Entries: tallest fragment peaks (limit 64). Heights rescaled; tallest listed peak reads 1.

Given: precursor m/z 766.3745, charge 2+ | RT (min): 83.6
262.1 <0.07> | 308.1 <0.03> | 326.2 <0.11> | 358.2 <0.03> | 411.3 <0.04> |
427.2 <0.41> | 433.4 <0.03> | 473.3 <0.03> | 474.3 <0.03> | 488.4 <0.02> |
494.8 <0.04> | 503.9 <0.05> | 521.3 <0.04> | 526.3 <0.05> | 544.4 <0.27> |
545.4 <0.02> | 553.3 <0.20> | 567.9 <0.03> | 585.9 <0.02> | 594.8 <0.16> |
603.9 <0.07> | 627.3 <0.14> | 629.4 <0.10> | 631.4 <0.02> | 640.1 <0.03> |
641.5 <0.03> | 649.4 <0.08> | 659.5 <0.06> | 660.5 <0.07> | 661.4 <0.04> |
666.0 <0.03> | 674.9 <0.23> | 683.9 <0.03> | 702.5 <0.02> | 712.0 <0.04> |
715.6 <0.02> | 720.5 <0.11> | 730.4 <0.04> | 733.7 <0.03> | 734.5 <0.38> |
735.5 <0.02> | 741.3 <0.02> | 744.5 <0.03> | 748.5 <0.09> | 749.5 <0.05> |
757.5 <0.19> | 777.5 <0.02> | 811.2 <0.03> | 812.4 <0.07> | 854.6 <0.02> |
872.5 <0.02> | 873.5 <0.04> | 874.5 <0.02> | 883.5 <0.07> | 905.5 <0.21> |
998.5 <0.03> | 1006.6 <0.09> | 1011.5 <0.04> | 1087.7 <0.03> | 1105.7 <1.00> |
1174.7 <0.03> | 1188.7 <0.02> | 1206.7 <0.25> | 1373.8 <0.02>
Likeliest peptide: [TMT6plex]-QYQAGQTVTC[Carbamidomethyl]F
Probability correct: 0.99
Could also be: none
Mods: a TMT 6/10/11-plex tag on the N-terminus and carbamidomethylation on C10 | Chemical formula: C64[13C]4H103N16[15N]O21S | Mass error: +0.3 ppm | Share of listed intensity explained: 54% | Bond coverage: 9 of 10 | Protein: Protein RRP5 homolog (PDCD11, Q14690) | Taxon: Homo sapiens | Neutral mass: 1530.734 Da | Order not fixed by the main ion series: C10-F11
Fragment assignments:
308.1  y(2)-H2O
326.2  y(2)
358.2  b(1)
427.2  y(3)
521.3  b(2)
526.3  y(4)
627.3  y(5)
631.4  b(3)-H2O
649.4  b(3)
702.5  b(4)-H2O
720.5  b(4)
757.5  precursor-H2O 2+
777.5  b(5)
812.4  y(7)
883.5  y(8)
905.5  b(6)
1006.6  b(7)
1011.5  y(9)
1087.7  b(8)-H2O
1105.7  b(8)
1174.7  y(10)
1188.7  b(9)-H2O
1206.7  b(9)

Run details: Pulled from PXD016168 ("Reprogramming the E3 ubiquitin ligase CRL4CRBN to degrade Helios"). Species of origin: Homo sapiens. Sample conditions: run type: fraction series; strain: Jurkat; material: cells; health: T-cell acute lymphoblastic leukemia cell line; time: 4 hours; tmt channels: vehicle (DMSO) x3, ALV1 1 µM, ALV2 1 µM; fraction: 14. Enzyme used for proteolysis: trypsin. Instrument: Orbitrap Fusion Lumos, CID. Low-resolution MS/MS; allow 0.5 m/z on fragment masses.